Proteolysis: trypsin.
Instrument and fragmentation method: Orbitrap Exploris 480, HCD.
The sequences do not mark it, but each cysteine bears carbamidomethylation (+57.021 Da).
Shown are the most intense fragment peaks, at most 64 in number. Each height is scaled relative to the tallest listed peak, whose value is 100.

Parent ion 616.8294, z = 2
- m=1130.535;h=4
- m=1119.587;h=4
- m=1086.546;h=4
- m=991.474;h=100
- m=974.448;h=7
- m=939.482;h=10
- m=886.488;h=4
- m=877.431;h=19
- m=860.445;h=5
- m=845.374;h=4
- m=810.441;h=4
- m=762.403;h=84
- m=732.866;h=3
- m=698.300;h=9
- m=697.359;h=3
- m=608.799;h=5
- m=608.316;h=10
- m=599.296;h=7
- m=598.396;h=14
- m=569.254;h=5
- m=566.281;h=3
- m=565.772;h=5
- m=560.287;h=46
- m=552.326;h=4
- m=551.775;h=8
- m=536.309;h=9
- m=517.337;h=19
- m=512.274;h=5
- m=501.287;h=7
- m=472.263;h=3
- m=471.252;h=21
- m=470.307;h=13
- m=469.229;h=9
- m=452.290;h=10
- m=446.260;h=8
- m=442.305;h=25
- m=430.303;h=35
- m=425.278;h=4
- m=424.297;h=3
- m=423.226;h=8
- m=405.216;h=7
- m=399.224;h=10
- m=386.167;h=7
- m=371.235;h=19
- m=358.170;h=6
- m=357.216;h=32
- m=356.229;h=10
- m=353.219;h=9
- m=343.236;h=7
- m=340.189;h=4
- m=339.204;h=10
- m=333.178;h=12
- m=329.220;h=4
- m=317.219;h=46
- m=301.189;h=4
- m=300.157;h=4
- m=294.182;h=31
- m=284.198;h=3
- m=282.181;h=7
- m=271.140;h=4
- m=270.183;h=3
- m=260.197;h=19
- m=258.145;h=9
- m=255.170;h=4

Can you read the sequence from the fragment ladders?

For precursor m/z 616.8294 and charge 2+: neutral mass 1231.644 Da.

y ions, from the C-terminus, starting at water plus a proton (19.018):
y2 294.182: +275.164 = a gap that fits F + K (order open)
y3 423.226: +129.044 = E
y4 536.309: +113.083 = L/I
y6 762.403: +226.094 = a gap that fits E + P (order open)
y7 877.431: +115.028 = D
y8 991.474: +114.043 = N
MH+ exceeds the last y ion by 241.18, corresponding to a gap that fits K + L/I (order open)

b ladder as read from the N-terminus, with a proton (1.007) as the base:
b 356.229: +355.222 = a gap, not read here
b 471.252: +115.023 = D
b 697.359: +226.107 = a gap that fits E + P (order open)
b 810.441: +113.082 = L/I
b 939.482: +129.041 = E
b 1086.546: +147.064 = F
Interval from the last b ion to the full peptide (MH+ less H2O): 128.09 = K

From these steps alone: <gap 241.18>ND<gap 226.107>LEFK. Read L as L or I.

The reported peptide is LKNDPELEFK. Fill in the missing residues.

241.18 = LK (calculated 241.179)
226.107 = PE (calculated 226.095)
The peptide's calculated mass is 1231.645 Da.

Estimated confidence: 99%
Assigned peaks:
991.474,y8
762.403,y6
560.287,y9^2+
294.182,y2
471.252,b4
877.431,y7
333.178,y5^2+
356.229,b3
608.316,precursor-17^2+
339.204,b3-17
939.482,b8
469.229,PELE internal
536.309,y4
423.226,y3
551.775,y9-17^2+
405.216,y3-18
974.448,y8-17
358.170,KND internal
1086.546,b9
340.189,PEL internal
810.441,b7
697.359,b6